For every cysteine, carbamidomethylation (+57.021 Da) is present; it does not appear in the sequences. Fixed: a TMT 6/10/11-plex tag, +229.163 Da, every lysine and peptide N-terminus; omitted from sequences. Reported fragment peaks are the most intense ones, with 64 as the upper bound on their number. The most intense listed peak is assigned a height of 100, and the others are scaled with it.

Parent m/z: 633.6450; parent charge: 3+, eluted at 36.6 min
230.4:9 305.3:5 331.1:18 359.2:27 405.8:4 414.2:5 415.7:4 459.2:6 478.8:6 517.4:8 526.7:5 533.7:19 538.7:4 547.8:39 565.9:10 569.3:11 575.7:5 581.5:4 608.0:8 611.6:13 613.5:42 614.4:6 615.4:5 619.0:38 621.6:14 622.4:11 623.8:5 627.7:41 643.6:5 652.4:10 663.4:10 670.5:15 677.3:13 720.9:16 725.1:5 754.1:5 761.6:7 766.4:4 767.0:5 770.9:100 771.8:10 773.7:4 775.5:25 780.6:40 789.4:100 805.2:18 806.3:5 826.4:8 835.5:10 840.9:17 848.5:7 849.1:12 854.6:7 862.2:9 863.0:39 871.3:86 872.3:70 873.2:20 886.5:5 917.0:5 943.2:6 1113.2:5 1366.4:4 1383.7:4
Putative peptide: EPITVSSEQMSHFR plus a sodium ion in place of a proton (+21.982 Da), site not determined
Posterior probability: 90%
Lower-ranked matches: -
Protein match: Carbonic anhydrase 2 (Ca2, P00920); Position in protein: 213-226; Observed mass: 1897.913 Da
Peak labels: 230.4 y3++; 305.3 y2-NH3+; 331.1 a1+; 359.2 b1+; 459.2 y3+; 478.8 y7++; 538.7 b8-H2O++; 547.8 b8++; 565.9 y9++; 569.3 b3+; 611.6 b9++; 627.7 prec-H2O+++; 652.4 b4-H2O+; 670.5 b4+; 677.3 y5+; 720.9 b11++; 770.9 y13++; 780.6 b12-H2O++; 789.4 b12++; 805.2 y6+; 806.3 y6+ M+1; 863.0 b13++

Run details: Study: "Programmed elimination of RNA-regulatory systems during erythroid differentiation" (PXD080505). Species in the dataset: Homo sapiens and Mus musculus. The sample: material: sorted blood reticulocytes; method: TMT multiplexed, SPS-MS3 with FAIMS; fraction: BPRP fraction 12. The proteins had been digested by trypsin. These are CID spectra. Low-resolution MS/MS; allow 0.5 m/z on fragment masses.